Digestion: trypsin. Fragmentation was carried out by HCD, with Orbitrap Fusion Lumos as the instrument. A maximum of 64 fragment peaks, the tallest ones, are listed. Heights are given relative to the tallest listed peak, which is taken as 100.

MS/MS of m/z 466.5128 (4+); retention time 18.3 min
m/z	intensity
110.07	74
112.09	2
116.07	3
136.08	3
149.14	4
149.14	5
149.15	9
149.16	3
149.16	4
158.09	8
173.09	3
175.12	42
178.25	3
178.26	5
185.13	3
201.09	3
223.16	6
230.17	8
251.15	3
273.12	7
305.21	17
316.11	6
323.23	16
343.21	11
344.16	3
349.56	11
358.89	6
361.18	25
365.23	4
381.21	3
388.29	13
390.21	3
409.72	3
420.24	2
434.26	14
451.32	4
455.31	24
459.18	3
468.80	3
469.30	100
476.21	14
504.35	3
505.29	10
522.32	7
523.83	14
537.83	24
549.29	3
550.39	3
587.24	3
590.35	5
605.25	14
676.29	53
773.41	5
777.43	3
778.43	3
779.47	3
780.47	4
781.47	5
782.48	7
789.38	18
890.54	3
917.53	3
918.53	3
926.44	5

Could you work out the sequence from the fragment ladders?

The precursor m/z of 466.5128 at charge 4+ translates to a neutral mass of 1862.022 Da.

The y series goes from the C-terminus, and its starting value is water plus a proton (19.018):
y1 175.12: +156.10 = R
y 361.18: +186.06 = a gap (could be W, or A + D, or E + G, in either order)
y 476.21: +115.03 = D
y 605.25: +129.04 = E
y 676.29: +71.04 = A
y 789.38: +113.09 = L/I
y 926.44: +137.06 = H
Going from the last y ion to the whole peptide (MH+): 936.59 = an unread stretch

Reading the b ions from the N-terminus, with a proton (1.007) as the start:
b1 434.26: +433.25 = E with the terminal +304.21
b2 505.29: +71.03 = A

Across the two ladders, b 505.29 to the complement of y 926.44: 432.31 = K(+304.21)

These steps get as far as (+304.21)-EAK(+304.21)HLAED{186.06}R, leaving the gaps open. Leu and Ile weigh the same, so both are written L.

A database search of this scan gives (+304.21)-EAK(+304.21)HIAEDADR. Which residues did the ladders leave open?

186.06 Da is AD, whose residues add up to 186.064.
Peptide mass: 1862.014 Da (calculated).

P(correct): 0.99
Interpreted peaks:
- y1, 175.12
- y3, 361.18
- y4, 476.21
- y5, 605.25
- y6, 676.29
- y7, 789.38
- y8, 926.44
- b1, 434.26
- b2, 505.29
- b3++, 469.30
- b4++, 537.83
- b4+++, 358.89
- y1-NH3, 158.09
- y2-NH3, 273.12
- y3-NH3, 344.16
- y4-NH3, 459.18
- y5-H2O, 587.24
- internal AE-CO, 173.09
- internal IA, 185.13
- internal AE, 201.09
- internal HI-CO, 223.16
- internal HI, 251.15
- internal AED, 316.11
- internal AK(+304.21), 504.35
- H immonium, 110.07
- R-NH3 immonium, 112.09
- tag ion, 305.21